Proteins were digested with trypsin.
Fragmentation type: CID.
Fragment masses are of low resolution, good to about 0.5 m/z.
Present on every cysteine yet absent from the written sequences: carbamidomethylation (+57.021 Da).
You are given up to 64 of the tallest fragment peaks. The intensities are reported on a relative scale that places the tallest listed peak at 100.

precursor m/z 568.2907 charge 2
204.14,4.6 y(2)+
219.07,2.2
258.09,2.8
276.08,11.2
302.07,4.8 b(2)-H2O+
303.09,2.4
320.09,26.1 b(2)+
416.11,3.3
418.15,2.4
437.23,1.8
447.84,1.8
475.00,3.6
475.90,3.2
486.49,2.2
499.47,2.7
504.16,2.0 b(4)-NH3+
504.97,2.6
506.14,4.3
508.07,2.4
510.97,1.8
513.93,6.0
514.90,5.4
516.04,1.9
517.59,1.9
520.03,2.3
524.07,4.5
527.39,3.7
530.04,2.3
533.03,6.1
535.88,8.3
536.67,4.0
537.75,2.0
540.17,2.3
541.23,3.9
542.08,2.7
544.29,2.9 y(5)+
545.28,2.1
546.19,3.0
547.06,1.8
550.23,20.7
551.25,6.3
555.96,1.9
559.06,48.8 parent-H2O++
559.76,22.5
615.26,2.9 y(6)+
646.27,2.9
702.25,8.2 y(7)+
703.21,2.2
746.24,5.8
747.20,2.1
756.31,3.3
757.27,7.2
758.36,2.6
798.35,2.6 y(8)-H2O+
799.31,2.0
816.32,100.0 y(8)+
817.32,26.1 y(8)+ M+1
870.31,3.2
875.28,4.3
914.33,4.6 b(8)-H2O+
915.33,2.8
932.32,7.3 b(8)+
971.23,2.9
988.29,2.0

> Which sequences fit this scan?
#1 TW(diox)NSAQLVGK, probability 90%

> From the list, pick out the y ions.
y2, y5, y6, y7 and y8.